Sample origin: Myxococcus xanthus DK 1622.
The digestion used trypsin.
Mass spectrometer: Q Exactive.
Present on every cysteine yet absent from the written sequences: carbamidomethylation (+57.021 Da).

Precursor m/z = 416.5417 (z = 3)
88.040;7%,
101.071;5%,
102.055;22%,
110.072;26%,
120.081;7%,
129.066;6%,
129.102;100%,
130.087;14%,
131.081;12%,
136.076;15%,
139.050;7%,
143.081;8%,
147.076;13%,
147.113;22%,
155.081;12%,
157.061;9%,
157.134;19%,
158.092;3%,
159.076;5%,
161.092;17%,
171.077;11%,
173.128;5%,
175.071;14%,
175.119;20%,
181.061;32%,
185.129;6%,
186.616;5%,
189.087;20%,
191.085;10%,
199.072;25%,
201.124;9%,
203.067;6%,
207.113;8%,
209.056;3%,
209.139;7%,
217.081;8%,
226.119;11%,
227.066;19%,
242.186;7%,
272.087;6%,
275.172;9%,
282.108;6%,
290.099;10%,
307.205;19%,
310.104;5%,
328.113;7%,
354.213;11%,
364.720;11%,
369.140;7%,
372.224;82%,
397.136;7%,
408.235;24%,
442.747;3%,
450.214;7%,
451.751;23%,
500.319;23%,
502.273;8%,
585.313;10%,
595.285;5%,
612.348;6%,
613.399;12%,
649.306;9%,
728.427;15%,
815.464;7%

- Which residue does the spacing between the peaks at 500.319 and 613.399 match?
  They sit 113.080 apart, and that matches leucine or isoleucine (L/I) (residue mass 113.084).

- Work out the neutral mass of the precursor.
  It is 1246.603 Da, since (m/z − 1.00728) × 3 gives that value.

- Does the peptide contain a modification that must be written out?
  None.

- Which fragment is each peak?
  {"88.040": "imm. D", "102.055": "a(1)+", "129.102": "y(1)-H2O+", "130.087": "y(1)-NH3+", "147.113": "y(1)+", "186.616": "y(4)++", "201.124": "y(2)-NH3+", "217.081": "a(2)+", "226.119": "PGA internal", "227.066": "b(2)-H2O+", "272.087": "SSD-H2O internal", "275.172": "y(3)+", "290.099": "SSD internal", "307.205": "y(6)++", "328.113": "b(3)-H2O+", "354.213": "y(4)-H2O+", "364.720": "y(7)++", "372.224": "y(4)+", "408.235": "y(8)++", "442.747": "y(9)-H2O++", "451.751": "y(9)++", "500.319": "y(5)+", "502.273": "y(10)++", "613.399": "y(6)+", "728.427": "y(7)+", "815.464": "y(8)+"}

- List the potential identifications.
  EDTSSDIKPGAK
Probability: 0.99

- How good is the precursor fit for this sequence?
  The theoretical m/z is 416.5420, which gives an error of -0.7 ppm.

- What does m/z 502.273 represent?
  At m/z 502.273 the ion is y(10)++, which denotes the last 10 residues (TSSDIKPGAK), charge 2+.

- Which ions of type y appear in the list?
  y1, y3, y4, y5, y6, y7, y8, y9 and y10.